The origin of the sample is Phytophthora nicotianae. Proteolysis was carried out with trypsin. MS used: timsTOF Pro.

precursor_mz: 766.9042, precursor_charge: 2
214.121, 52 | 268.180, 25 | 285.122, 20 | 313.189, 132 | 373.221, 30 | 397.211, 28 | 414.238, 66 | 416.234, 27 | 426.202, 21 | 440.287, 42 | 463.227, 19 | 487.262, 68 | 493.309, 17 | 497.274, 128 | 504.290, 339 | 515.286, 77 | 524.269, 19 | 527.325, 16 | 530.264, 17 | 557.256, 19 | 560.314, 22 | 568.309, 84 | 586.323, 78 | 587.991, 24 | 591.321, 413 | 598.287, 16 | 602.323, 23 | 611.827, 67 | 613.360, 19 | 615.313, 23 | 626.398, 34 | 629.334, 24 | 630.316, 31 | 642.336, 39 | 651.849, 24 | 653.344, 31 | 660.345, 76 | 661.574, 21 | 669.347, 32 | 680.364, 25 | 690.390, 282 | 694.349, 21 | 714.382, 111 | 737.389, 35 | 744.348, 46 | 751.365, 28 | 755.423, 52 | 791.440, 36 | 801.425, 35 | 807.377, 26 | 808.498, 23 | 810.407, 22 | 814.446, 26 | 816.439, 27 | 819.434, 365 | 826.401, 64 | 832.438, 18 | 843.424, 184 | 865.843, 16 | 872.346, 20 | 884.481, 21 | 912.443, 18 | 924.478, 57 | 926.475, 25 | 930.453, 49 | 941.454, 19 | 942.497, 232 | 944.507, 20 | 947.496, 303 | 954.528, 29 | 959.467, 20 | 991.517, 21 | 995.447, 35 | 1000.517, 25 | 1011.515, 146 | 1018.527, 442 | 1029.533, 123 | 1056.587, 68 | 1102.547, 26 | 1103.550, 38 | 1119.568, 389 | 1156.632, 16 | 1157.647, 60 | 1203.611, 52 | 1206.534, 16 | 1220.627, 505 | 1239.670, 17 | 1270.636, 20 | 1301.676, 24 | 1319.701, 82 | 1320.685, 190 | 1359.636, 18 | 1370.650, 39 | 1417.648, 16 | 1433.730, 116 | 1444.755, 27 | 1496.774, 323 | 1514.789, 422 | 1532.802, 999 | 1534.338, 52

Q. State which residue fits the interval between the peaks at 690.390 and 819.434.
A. Observed 129.044, residue mass 129.043, matched to glutamate (E).

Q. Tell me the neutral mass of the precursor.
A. 1531.794 Da, from (m/z − 1.00728) × 2.

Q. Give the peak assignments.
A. 504.290 [y4], 591.321 [y5 +S], 690.390 [y6 +V], 819.434 [y7 +E], 947.496 [y8 +Q], 1018.527 [y9 +A], 1119.568 [y10 +T], 1220.627 [y11 +T], 1319.701 [y12 +V], 660.345 [y12++], 1433.730 [y13 +N], 214.121 [b2 +VN], 313.189 [b3 +V], 414.238 [b4 +T], 515.286 [b5 +T], 586.323 [b6 +A], 714.382 [b7 +Q], 843.424 [b8 +E], 942.497 [b9 +V], 1029.533 [b10 +S], 1239.670 [b12 +PL], 440.287 [y4-CH4SO], 487.262 [y4-NH3], 527.325 [y5-CH4SO], 801.425 [y7-H2O], 930.453 [y8-NH3], 954.528 [y9-CH4SO], 1000.517 [y9-H2O], 1102.547 [y10-NH3], 1156.632 [y11-CH4SO], 1203.611 [y11-NH3], 1301.676 [y12-H2O], 651.849 [y12-NH3++], 397.211 [b4-NH3], 497.274 [b5-H2O], 568.309 [b6-H2O], 826.401 [b8-NH3], 924.478 [b9-H2O], 1011.515 [b10-H2O], 1532.802 [parent]

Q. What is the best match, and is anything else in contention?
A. VNVTTAQEVSPLM(+15.99)K
Reliability: 0.99

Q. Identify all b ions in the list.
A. b2, b3, b4, b5, b6, b7, b8, b9, b10 and b12.

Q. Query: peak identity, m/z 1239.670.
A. It is b12 at m/z 1239.670: the first 12 residues (VNVTTAQEVSPL), charge 1+.